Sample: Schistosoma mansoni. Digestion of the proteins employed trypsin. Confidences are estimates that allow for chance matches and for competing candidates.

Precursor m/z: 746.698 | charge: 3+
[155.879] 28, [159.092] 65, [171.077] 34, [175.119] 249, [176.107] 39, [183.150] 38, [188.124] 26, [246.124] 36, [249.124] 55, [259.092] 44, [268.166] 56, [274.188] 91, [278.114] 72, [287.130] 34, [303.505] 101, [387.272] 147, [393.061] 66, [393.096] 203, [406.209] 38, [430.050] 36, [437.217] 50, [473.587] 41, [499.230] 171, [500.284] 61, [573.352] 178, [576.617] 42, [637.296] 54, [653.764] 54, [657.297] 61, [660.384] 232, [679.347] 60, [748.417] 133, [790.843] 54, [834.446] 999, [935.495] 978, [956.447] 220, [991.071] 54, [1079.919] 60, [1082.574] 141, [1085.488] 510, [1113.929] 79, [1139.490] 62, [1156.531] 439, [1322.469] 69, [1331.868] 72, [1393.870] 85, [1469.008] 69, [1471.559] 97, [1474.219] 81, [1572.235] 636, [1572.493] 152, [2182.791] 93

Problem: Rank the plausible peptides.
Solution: NYELHGLEEAFTSSSWLVR
Confidence: 0.99

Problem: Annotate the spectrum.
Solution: imm W (159.092); y1 (175.119); internal-FT (249.124); internal-EE (259.092); y2 (274.188); b2 (278.114); y3 (387.272); internal-ELHG (437.217); y4 (573.352); b5 (657.297); y5 (660.384); y7 (834.446); y8 (935.495); b8 (956.447); y9 (1082.574); b9 (1085.488); b10 (1156.531)

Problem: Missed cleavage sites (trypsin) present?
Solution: No.